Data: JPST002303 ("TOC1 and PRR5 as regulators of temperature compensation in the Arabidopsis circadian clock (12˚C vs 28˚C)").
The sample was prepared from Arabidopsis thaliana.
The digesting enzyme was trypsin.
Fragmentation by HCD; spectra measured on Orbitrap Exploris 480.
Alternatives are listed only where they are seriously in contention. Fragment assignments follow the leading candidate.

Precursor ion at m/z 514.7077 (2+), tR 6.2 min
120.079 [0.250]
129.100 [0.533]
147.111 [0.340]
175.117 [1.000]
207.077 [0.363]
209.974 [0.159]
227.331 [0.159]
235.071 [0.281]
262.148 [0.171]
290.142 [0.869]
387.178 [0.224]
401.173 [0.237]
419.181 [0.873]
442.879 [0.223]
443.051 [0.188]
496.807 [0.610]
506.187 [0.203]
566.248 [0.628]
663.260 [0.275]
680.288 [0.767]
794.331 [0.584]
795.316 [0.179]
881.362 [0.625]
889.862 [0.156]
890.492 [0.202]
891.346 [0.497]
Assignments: 175.12 [y1] | 290.14 [y2] | 419.18 [y3] | 566.25 [y4] | 680.29 [y5] | 794.33 [y6] | 881.36 [y7] | 235.07 [b2] | 401.17 [y3-H2O] | 663.26 [y5-NH3] | 207.08 [a2] | 506.19 [precursor-NH3(2+)] | 120.08 [imm F]
Best candidate: M(ox)SNNFEDR, probability 0.99
Elemental formula: C40H61N13O17S
Mass error: -2.0 ppm
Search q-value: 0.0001
Protein: DNA-directed RNA polymerase subunit alpha (rpoA, P56762)
Location: 161-168
Precursor neutral mass: 1027.401 Da
Order taken from the database: none